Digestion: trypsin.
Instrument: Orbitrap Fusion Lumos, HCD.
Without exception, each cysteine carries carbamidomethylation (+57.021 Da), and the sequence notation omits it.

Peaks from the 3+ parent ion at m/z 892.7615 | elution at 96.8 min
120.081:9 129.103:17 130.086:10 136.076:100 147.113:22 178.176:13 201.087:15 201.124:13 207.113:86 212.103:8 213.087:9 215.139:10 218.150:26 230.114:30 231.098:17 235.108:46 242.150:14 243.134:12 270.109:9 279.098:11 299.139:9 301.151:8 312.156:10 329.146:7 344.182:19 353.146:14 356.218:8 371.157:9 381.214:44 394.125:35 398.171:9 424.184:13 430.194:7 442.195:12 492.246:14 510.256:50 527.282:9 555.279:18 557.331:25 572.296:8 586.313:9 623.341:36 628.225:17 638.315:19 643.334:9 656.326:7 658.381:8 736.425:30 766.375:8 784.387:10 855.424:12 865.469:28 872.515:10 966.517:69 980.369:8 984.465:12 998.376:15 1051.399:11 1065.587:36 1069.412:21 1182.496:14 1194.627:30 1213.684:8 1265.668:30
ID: AYYDDPN[+0.9840]GTALTQAEVTELIEYAK
Confidence: 0.95
Could also be: none close
PTMs: deamidation on N7
Chemical formula: C119H178N26O44
Theoretical neutral mass: 2675.2490 Da
Precursor error: +5.1 ppm
Bonds covered: 17 of 23
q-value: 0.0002
Observed mass: 2675.263 Da
Order taken from the database: A1-Y2, P6-T9, T12-Q13
Fragment ions: y1-H2O (129.103), y1-NH3 (130.086), Y immonium (136.076), y1 (147.113), internal AE (201.087), y2-NH3 (201.124), a2 (207.113), internal TQ-H2O (212.103), internal DP (213.087), internal LT (215.139), y2 (218.150), internal TQ (230.114), internal TE (231.098), b2 (235.108), internal EL (243.134), internal PN[+0.9840]G (270.109), internal YD (279.098), internal TQA (301.151), internal QAE (329.146), internal TEL (344.182), internal ELI (356.218), internal PN[+0.9840]GT (371.157), y3 (381.214), internal YDD (394.125), b3 (398.171), internal TQAE (430.194), internal PN[+0.9840]GTA (442.195), y4-H2O (492.246), y4 (510.256), internal PN[+0.9840]GTAL (555.279), y5 (623.341), b5 (628.225), y6 (736.425), y7 (865.469), y8 (966.517), b9-H2O (980.369), b9 (998.376), b10-H2O (1051.399), y9 (1065.587), b10 (1069.412), b11 (1182.496), y10 (1194.627), y11 (1265.668)